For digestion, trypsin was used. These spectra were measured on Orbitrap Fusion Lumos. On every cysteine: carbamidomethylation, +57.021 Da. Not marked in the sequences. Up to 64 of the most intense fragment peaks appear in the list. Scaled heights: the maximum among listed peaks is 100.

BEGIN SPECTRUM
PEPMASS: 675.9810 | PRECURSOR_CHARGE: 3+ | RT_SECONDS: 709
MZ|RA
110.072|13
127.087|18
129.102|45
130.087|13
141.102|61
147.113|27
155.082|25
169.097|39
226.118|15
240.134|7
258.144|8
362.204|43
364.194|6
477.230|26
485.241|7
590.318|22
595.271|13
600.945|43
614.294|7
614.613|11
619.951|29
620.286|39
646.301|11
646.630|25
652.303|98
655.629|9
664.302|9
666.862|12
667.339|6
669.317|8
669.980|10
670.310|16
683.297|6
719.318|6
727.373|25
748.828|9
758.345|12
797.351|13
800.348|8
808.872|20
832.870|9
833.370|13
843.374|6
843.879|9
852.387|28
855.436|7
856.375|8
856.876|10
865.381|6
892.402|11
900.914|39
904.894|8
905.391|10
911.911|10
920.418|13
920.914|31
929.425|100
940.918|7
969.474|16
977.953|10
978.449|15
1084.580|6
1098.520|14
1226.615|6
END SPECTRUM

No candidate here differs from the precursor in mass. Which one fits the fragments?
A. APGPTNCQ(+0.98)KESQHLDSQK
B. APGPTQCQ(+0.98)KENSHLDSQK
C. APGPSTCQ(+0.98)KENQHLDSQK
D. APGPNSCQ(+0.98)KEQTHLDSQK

C (APGPSTCQ(+0.98)KENQHLDSQK). Tally of matched b and y ions: 14 for A, 13 for B, 20 for C and 13 for D.

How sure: very high
Peak labels:
147.113	y1
362.204	y3
477.230	y4
590.318	y5
727.373	y6
364.194	y6^2+
855.436	y7
969.474	y8
485.241	y8^2+
1098.520	y9
1226.615	y10
758.345	y12^2+
808.872	y13^2+
852.387	y14^2+
900.914	y15^2+
600.945	y15^3+
929.425	y16^2+
619.951	y16^3+
977.953	y17^2+
652.303	y17^3+
169.097	b2
226.118	b3
832.870	b15^2+
129.102	y1-18
130.087	y1-17
258.144	y2-17
843.879	y14-17^2+
892.402	y15-17^2+
920.418	y16-18^2+
920.914	y16-17^2+
141.102	a2
669.980	prec-18^3+
670.310	prec-17^3+
127.087	int. PG-28
155.082	int. PG
110.072	H immonium
620.286	y16^3+ isotope
833.370	b15^2+ isotope
978.449	y17^2+ isotope